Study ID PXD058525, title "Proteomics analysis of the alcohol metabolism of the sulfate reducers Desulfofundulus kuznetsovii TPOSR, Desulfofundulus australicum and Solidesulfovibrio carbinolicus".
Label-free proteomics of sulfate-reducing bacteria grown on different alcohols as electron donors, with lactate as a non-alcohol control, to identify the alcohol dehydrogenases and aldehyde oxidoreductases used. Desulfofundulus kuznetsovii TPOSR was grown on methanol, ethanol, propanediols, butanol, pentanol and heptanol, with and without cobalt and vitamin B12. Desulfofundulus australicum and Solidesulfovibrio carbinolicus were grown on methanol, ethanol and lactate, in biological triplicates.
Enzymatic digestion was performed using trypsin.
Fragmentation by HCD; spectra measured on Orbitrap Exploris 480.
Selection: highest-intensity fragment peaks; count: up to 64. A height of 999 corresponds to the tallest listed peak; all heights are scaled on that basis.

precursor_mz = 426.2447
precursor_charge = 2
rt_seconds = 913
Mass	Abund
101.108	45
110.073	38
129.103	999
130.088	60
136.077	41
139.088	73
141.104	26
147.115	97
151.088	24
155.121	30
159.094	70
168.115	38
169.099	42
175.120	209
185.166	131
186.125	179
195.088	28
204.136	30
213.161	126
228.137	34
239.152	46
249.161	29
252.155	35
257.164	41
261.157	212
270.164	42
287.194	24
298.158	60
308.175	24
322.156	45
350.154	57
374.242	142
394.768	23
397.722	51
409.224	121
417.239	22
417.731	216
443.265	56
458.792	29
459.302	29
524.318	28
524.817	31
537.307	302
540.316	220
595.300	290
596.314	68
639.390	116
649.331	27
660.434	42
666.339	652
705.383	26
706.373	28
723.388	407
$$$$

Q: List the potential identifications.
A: KWYIGGK (secure, 99%)

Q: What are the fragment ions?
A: [(101.108, "a1"), (129.103, "y1-H2O"), (130.088, "y1-NH3"), (136.077, "imm(Y)"), (147.115, "y1"), (159.094, "imm(W)"), (186.125, "y2-H2O"), (204.136, "y2"), (228.137, "internal IGG"), (261.157, "y3"), (298.158, "b2-NH3"), (374.242, "y4"), (417.239, "precursor-H2O++"), (417.731, "precursor-NH3++"), (537.307, "y5"), (705.383, "b6"), (723.388, "y6")]

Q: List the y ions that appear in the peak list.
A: y1, y2, y3, y4, y5 and y6.